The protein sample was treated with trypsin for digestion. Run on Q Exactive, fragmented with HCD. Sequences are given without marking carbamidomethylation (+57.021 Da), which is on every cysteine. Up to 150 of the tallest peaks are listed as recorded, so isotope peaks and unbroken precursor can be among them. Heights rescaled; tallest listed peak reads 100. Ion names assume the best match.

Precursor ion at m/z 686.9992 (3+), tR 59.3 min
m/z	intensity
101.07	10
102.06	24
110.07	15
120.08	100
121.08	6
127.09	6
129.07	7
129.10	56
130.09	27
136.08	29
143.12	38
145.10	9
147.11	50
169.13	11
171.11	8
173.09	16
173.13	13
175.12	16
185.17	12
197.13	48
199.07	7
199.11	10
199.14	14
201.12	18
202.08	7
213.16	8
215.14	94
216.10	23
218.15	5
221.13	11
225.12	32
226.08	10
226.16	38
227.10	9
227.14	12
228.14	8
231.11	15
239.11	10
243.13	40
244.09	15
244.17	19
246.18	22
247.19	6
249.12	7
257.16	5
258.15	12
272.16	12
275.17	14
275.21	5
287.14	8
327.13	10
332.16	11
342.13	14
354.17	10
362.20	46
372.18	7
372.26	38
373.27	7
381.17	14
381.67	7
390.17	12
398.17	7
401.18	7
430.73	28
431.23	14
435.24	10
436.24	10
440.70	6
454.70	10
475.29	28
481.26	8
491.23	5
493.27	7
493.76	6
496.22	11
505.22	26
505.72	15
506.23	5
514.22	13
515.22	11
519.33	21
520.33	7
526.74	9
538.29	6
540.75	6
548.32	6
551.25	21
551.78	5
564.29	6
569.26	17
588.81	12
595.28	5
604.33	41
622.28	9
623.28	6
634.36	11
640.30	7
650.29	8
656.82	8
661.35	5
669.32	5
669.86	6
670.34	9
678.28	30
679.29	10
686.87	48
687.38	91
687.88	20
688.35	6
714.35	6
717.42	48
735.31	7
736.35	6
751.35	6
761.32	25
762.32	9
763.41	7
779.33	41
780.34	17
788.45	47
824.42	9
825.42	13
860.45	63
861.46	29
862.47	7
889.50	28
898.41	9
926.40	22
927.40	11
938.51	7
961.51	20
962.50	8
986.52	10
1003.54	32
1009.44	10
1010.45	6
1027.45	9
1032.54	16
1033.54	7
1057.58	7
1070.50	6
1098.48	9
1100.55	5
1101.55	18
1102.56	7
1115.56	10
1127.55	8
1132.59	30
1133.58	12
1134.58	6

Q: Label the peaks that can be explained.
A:
- F immonium, 120.08
- y7, 860.45
- y1-H2O, 129.10
- y1, 147.11
- b7, 779.33
- y3, 372.26
- b6, 678.28
- y7 isotope, 861.46
- Y immonium, 136.08
- y7^2+, 430.73
- y1-NH3, 130.09
- b9-H2O^2+, 505.22
- b7-H2O, 761.32
- E immonium, 102.06
- b8, 926.40
- y4, 519.33
- y8, 961.51
- b7 isotope, 780.34
- y9, 1032.54
- b9-H2O^2+ isotope, 505.72
- b7-H2O^2+, 381.17
- y7^2+ isotope, 431.23
- int. PED, 342.13
- b9^2+, 514.22
- b7^2+, 390.17
- b5, 515.22
- b8 isotope, 927.40
- y5, 634.36
- b9-H2O, 1009.44
- b6 isotope, 679.29
- y10-H2O, 1115.56
- b8-H2O^2+, 454.70
- b10, 1098.48
- b9, 1027.45
- a8, 898.41
- a6, 650.29
- y8^2+, 481.26
- y3 isotope, 373.27
- b3, 401.18
- y9 isotope, 1033.54
- b12-NH3^2+, 640.30
- y6, 763.41
- y4 isotope, 520.33
- b10-H2O^2+, 540.75
- b9-H2O isotope, 1010.45
- F immonium isotope, 121.08
- int. PEDFPK, 714.35
- y2, 275.21

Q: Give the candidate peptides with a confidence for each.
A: {"REDGGYTFTATPEDFPKK": "firm, 98%"}

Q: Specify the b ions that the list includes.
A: b3, b5, b6, b7, b8, b9 and b10.

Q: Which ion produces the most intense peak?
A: The peak at m/z 120.08 belongs to F immonium, i.e. the immonium ion of phenylalanine.